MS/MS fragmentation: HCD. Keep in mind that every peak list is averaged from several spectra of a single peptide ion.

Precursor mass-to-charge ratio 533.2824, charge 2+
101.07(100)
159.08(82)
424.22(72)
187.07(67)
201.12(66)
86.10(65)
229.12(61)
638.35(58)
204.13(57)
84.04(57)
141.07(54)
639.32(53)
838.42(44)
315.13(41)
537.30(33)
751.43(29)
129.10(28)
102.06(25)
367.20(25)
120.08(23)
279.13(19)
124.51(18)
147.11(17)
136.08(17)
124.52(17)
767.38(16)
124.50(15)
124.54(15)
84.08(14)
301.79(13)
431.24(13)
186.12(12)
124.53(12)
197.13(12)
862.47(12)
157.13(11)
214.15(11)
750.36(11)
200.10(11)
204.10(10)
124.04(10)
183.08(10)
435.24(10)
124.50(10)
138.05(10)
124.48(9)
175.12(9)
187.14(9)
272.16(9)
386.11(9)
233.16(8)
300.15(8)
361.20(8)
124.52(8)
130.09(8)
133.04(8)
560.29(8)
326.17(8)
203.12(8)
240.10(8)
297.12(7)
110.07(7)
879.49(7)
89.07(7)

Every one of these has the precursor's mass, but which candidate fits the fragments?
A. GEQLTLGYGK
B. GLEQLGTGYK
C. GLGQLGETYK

Chosen: A (GEQLTLGYGK). b and y ions that find a matching peak: 10 for A, 4 for B and 2 for C.

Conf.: 99%
Ion assignments: [(147.11, "y1 +K"), (204.13, "y2 +G"), (367.20, "y3 +Y"), (424.22, "y4 +G"), (537.30, "y5 +L"), (638.35, "y6 +T"), (751.43, "y7 +L"), (879.49, "y8 +Q"), (187.07, "b2 +GE"), (315.13, "b3 +Q"), (129.10, "y1-H2O"), (130.09, "y1-NH3"), (186.12, "y2-H2O"), (862.47, "y8-NH3"), (431.24, "y8-H2O(2+)"), (297.12, "b3-H2O"), (159.08, "a2"), (272.16, "int TLG"), (84.04, "Imm-E-H2O"), (84.08, "Imm-K-NH3"), (86.10, "Imm-L/I"), (101.07, "Imm-Q"), (102.06, "Imm-E"), (136.08, "Imm-Y")]